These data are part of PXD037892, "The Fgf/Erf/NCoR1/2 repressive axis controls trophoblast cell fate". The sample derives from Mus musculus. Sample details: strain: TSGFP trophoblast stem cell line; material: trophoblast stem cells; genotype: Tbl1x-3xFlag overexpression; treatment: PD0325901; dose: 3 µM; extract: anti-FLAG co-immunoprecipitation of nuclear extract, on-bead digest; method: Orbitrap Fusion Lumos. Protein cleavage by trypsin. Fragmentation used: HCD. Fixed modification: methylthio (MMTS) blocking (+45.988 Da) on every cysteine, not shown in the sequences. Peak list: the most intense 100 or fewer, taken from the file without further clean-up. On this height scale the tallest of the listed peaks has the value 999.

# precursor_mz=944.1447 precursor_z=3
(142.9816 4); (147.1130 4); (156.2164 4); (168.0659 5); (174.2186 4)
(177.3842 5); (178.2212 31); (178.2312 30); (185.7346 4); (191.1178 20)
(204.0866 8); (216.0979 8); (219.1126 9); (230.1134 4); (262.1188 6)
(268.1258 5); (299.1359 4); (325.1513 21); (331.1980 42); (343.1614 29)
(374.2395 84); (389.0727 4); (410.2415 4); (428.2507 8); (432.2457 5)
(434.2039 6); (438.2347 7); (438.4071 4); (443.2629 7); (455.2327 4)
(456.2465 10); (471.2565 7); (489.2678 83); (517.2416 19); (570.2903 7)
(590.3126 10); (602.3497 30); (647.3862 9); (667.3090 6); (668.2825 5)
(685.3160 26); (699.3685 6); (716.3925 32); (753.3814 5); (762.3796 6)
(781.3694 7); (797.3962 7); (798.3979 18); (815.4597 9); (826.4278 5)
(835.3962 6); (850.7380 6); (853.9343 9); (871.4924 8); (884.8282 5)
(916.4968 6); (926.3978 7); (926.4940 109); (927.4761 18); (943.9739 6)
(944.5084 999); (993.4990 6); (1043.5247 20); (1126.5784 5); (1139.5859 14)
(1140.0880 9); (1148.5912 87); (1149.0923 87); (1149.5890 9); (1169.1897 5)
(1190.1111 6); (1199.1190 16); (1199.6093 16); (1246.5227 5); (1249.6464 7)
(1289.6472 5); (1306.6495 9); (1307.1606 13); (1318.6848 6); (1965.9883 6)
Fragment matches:
mz,ion
147.1130,y1
191.1178,a2
219.1126,b2
331.1980,y3
343.1614,int. TSGP
432.2457,y4
434.2039,b4
456.2465,int. PLTSG
517.2416,b5-H2O
590.3126,y6
699.3685,b14^2+
871.4924,y9
1043.5247,y22^2+
1139.5859,y24-H2O^2+
1140.0880,y24-H2O^2+ iso1
1148.5912,y24^2+
1149.0923,y24^2+ iso1
1149.5890,y24^2+ iso2
1190.1111,y25-H2O^2+
1199.1190,y25^2+
1249.6464,y26^2+
1318.6848,y14
Candidate sequences:
  AFNTTPLTSGPRPGDSTSATPAIASTPSK - 90%
Mods: none
Elemental formula: C121H196N34O44
Calculated monoisotopic mass: 2829.4145 Da
Explained intensity: 19%
Cleavages seen: 12 of 28
Protein: CDKN1A interacting zinc finger protein 1 (Ciz1, Q8VEH2)
Location: 504-532
Residues the ladder does not order: A1-F2, P6-L7, T8-G14, S16-T20, P21-I23, A24-S25, P27-S28